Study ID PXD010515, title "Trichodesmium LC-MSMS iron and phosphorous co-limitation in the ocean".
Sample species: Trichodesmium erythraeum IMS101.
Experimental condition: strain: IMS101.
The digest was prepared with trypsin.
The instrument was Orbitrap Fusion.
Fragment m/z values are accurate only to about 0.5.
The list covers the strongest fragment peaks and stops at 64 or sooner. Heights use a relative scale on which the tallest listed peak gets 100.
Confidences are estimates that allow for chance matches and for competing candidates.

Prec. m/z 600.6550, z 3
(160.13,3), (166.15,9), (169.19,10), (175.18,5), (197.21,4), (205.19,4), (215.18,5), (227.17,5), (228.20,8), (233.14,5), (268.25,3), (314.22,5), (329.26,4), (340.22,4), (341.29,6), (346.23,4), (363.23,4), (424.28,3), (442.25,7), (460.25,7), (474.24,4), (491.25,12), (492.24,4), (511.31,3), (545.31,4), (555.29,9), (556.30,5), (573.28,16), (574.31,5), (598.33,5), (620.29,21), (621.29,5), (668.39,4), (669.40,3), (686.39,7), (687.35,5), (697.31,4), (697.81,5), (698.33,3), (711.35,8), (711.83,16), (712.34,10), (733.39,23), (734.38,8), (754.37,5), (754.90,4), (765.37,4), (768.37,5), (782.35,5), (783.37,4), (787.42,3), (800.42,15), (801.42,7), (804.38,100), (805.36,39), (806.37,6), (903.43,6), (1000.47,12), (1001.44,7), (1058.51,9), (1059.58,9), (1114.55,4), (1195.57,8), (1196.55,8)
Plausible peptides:
  MTVQLINPVAIEQGMR - firm
Modifications: none
Theoretical neutral mass: 1798.9434 Da
Matched intensity: 63%
Bond coverage: 12 of 15
Source protein: Elongation factor Tu (tuf, Q118Z2)
Location: 374-389
Observed mass: 1798.943 Da
Order taken from the database: M1-T2, V3-Q4, G14-M15
Fragment annotation: 175.18 y1; 205.19 a2; 233.14 b2; 314.22 b3-H2O; 363.23 y3; 442.25 b4-H2O; 460.25 b4; 474.24 y4-NH3; 491.25 y4; 492.24 y4 isotope; 545.31 a5; 555.29 b5-H2O; 573.28 b5; 574.31 b5 isotope; 620.29 y5; 621.29 y5 isotope; 668.39 b6-H2O; 686.39 b6; 733.39 y6; 734.38 y6 isotope; 787.42 y7-NH3; 800.42 b7; 801.42 b7 isotope; 804.38 y7; 805.36 y7 isotope; 903.43 y8; 1000.47 y9; 1001.44 y9 isotope; 1114.55 y10